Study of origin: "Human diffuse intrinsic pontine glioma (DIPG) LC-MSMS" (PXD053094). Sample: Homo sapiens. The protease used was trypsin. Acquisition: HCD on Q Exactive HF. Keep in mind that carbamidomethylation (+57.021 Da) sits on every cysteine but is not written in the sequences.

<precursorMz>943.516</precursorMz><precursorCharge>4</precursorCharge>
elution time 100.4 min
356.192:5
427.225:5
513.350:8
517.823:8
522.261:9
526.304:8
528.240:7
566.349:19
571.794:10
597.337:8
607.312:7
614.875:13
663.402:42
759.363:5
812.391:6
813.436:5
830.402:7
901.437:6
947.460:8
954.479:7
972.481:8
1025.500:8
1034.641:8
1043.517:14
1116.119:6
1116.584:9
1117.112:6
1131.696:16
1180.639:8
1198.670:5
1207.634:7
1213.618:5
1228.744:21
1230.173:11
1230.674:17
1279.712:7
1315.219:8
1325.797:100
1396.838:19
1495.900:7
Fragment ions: 513.350 y4, 517.823 y9^2, 528.240 b7-18, 566.349 y10^2, 614.875 y11^2, 663.402 y12^2, 759.363 b10, 812.391 b11-18, 830.402 b11, 901.437 b12, 954.479 b13-18, 972.481 b13, 1025.500 b14-18, 1034.641 y9, 1043.517 b14, 1116.119 y21^2, 1131.696 y10, 1180.639 y22^2, 1213.618 b16, 1228.744 y11, 1230.173 y23^2, 1230.674 y23^2+i, 1279.712 y24^2, 1315.219 y25^2, 1325.797 y12, 1396.838 y13, 1495.900 y14
Leading candidate: GSSGASVAAAAAAAVAVVESM(ox)VTATEVAPPPPPVEVPIRK
P(correct): 0.90
Modifications: oxidation on M21 | Cleavages seen: 17 of 39 | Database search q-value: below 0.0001 | From protein: Chromodomain-helicase-DNA-binding protein 4 (CHD4, Q14839) | Measured neutral mass: 3770.035 Da | Order taken from the database: G1-A10, S20-E26, P32-V36, P37-K40